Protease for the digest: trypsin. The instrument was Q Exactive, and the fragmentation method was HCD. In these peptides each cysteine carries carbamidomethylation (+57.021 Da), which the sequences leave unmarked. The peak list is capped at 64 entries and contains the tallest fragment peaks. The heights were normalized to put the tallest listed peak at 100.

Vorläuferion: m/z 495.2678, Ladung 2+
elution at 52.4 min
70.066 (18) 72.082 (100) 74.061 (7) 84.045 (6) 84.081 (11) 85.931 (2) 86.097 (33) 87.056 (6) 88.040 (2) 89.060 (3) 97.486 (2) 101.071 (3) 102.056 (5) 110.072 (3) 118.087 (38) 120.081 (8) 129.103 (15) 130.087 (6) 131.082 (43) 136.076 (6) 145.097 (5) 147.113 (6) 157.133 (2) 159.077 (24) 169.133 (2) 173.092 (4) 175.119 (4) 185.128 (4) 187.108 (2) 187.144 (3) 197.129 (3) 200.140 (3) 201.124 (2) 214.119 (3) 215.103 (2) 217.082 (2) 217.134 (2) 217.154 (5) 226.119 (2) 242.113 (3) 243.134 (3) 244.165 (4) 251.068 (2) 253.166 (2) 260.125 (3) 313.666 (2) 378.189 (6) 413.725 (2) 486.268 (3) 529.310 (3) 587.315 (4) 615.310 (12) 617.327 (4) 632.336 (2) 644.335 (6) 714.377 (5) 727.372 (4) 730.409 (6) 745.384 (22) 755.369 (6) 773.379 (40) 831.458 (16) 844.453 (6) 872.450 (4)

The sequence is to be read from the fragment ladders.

Precursor m/z = 495.2678, charge = 2+, neutral mass = 988.521 Da.

Reading from the C-terminal end, the y series starts at water plus a proton (19.018):
y1 118.087: +99.069 = V
y2 217.154: +99.067 = V
y 617.327: +400.173 = an open gap
y 730.409: +113.082 = L/I
y 831.458: +101.049 = T
Last y ion to MH+: 158.07 = a gap consistent with A + S, or G + T

b series, read from the N-terminus, starting from a proton (1.007):
b2 159.077: +158.070 = a gap consistent with A + S, or G + T
b3 260.125: +101.048 = T
b5 529.310: +269.185 = a gap consistent with L/I + R
b6 644.335: +115.025 = D
b7 773.379: +129.044 = E
b8 872.450: +99.071 = V
The gap from the last b ion to the whole peptide (MH+, less water) is 99.07, which corresponds to V

The complement of y 617.327 lies 156.10 from b 529.310: R

These singly charged ions give only part of the sequence: {158.070}TLRDEVV. Leu and Ile weigh the same, so both are written L.

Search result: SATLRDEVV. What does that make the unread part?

- SA: calculated 158.069, observed 158.070
Calculated mass 988.519 Da; observed 988.521 Da.

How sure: 99%
Fragment annotation: 72.082 = imm V; 74.061 = imm T; 84.045 = imm E-H2O; 86.097 = imm L/I; 88.040 = imm D; 102.056 = imm E; 118.087 = y1; 131.082 = a2; 145.097 = int(AT-CO); 159.077 = b2; 173.092 = int(AT); 217.154 = y2; 242.113 = b3-H2O; 260.125 = b3; 313.666 = b6-H2O^2; 378.189 = b7-H2O^2; 486.268 = int(TLRD); 529.310 = b5; 617.327 = y5; 644.335 = b6; 730.409 = y6; 745.384 = a7; 755.369 = b7-H2O; 773.379 = b7; 831.458 = y7; 844.453 = a8; 872.450 = b8